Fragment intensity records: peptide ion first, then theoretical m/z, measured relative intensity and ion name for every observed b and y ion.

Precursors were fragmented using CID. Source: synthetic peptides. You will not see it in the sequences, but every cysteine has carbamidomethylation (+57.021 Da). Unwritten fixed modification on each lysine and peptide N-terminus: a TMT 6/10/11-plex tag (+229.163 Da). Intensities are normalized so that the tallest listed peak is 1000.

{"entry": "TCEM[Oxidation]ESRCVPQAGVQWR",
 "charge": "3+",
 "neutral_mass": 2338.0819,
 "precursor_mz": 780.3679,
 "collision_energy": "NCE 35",
 "peaks": [[620.291, 91, "b3"], [699.804, 91, "b9++"], [722.367, 1000, "y12++"], [748.331, 182, "b10++"], [860.406, 91, "y14++"], [896.369, 91, "b5"], [941.495, 273, "y8"], [989.953, 91, "b15++"]]}

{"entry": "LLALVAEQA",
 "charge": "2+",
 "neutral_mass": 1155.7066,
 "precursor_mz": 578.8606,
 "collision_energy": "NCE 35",
 "peaks": [[218.114, 114, "y2"], [343.254, 29, "b1"], [347.156, 57, "y3"], [418.193, 243, "y4"], [456.338, 57, "b2"], [517.262, 129, "y5"], [527.375, 100, "b3"], [630.346, 57, "y6"], [640.460, 229, "b4"], [701.383, 29, "y7"], [739.528, 1000, "b5"], [810.565, 628, "b6"], [814.467, 14, "y8"], [939.608, 457, "b7"]]}

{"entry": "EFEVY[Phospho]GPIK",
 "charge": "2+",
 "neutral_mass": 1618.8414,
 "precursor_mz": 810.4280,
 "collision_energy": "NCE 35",
 "peaks": [[359.213, 420, "b1"], [376.276, 900, "y1"], [489.360, 50, "y2"], [506.281, 340, "b2"], [586.413, 300, "y3"], [631.325, 20, "y8++"], [635.324, 1000, "b3"], [643.434, 590, "y4"], [734.392, 610, "b4"], [886.464, 540, "y5"], [977.422, 450, "b5"], [985.532, 630, "y6"], [1034.443, 290, "b6"], [1114.575, 20, "y7"], [1131.496, 60, "b7"], [1244.580, 630, "b8"], [1261.643, 420, "y8"]]}

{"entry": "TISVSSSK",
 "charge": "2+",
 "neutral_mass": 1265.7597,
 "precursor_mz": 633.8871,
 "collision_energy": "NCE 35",
 "peaks": [[331.218, 520, "b1"], [376.276, 370, "y1"], [412.240, 30, "y6++"], [444.302, 500, "b2"], [463.308, 310, "y2"], [531.334, 650, "b3"], [550.340, 330, "y3"], [637.372, 70, "y4"], [717.434, 230, "b5"], [736.440, 410, "y5"], [804.466, 90, "b6"], [823.472, 1000, "y6"], [891.498, 120, "b7"], [936.556, 660, "y7"]]}

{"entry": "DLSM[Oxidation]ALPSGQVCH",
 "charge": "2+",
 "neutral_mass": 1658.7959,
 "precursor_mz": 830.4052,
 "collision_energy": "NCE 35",
 "peaks": [[316.107, 90, "y2"], [345.197, 110, "b1"], [415.176, 60, "y3"], [458.281, 50, "b2"], [543.234, 10, "y4"], [545.313, 50, "b3"], [558.252, 10, "y10++"], [600.256, 70, "y5"], [601.768, 40, "y11++"], [658.310, 110, "y12++"], [687.288, 70, "y6"], [692.349, 100, "b4"], [763.386, 250, "b5"], [784.341, 1000, "y7"], [876.470, 960, "b6"], [897.425, 100, "y8"], [968.462, 70, "y9"], [973.523, 30, "b7"], [1060.555, 80, "b8"], [1115.497, 30, "y10"], [1117.576, 40, "b9"], [1202.529, 30, "y11"], [1245.635, 110, "b10"], [1315.613, 50, "y12"], [1344.703, 210, "b11"], [1504.734, 190, "b12"]]}

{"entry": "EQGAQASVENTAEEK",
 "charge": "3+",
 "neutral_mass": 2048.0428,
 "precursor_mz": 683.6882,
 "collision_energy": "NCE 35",
 "peaks": [[317.684, 58, "y3++"], [359.213, 87, "b1"], [376.276, 1000, "y1"], [403.727, 43, "y5++"], [460.748, 72, "y6++"], [487.271, 203, "b2"], [505.318, 812, "y2"], [525.269, 203, "y7++"], [544.293, 72, "b3"], [574.803, 58, "y8++"], [615.330, 145, "b4"], [618.319, 203, "y9++"], [634.361, 1000, "y3"], [653.838, 333, "y10++"], [705.398, 609, "y4"], [717.867, 43, "y11++"], [743.389, 203, "b5"], [753.386, 87, "y12++"], [781.897, 72, "y13++"], [806.446, 203, "y5"], [814.426, 725, "b6"], [845.926, 43, "y14++"], [901.458, 246, "b7"], [920.489, 159, "y6"], [1000.526, 304, "b8"], [1049.531, 130, "y7"], [1129.569, 217, "b9"], [1148.600, 14, "y8"], [1235.632, 14, "y9"], [1243.612, 87, "b10"], [1344.659, 43, "b11"], [1415.696, 14, "b12"]]}

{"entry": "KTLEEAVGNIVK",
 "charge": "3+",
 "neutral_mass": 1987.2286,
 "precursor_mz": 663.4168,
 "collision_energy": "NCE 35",
 "peaks": [[294.218, 10, "b1++"], [344.742, 20, "b2++"], [376.276, 220, "y1"], [401.284, 50, "b3++"], [465.805, 200, "b4++"], [475.344, 600, "y2"], [530.326, 490, "b5++"], [565.845, 1000, "b6++"], [587.428, 20, "b1"], [588.428, 130, "y3"], [615.379, 530, "b7++"], [643.890, 260, "b8++"], [700.911, 850, "b9++"], [702.471, 280, "y4"], [757.453, 830, "b10++"], [759.493, 500, "y5"], [801.560, 10, "b3"], [806.987, 200, "b11++"], [858.561, 100, "y6"], [929.598, 60, "y7"], [930.602, 50, "b4"], [1058.641, 30, "y8"], [1059.645, 40, "b5"], [1130.682, 40, "b6"], [1187.683, 10, "y9"], [1229.751, 20, "b7"], [1286.772, 10, "b8"]]}

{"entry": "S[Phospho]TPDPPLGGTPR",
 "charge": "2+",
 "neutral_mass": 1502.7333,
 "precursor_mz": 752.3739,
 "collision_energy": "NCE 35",
 "peaks": [[397.169, 20, "b1"], [487.262, 10, "y5"], [498.216, 30, "b2"], [595.269, 20, "b3"], [710.296, 650, "b4"], [794.452, 1000, "y8"], [1006.532, 50, "y10"], [1107.579, 30, "y11"]]}

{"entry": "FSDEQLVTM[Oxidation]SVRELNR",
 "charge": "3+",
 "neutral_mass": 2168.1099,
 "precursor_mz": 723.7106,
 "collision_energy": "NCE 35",
 "peaks": [[579.298, 1000, "b3"], [708.340, 1000, "b4"], [795.917, 1000, "y13++"], [836.399, 500, "b5"], [998.006, 500, "b15++"]]}

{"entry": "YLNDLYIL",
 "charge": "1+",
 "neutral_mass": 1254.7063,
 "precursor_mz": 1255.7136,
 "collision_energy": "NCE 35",
 "peaks": [[393.234, 30, "b1"], [506.318, 50, "b2"], [620.361, 60, "b3"], [735.387, 640, "b4"], [848.472, 400, "b5"], [1011.535, 1000, "b6"], [1124.619, 1000, "b7"]]}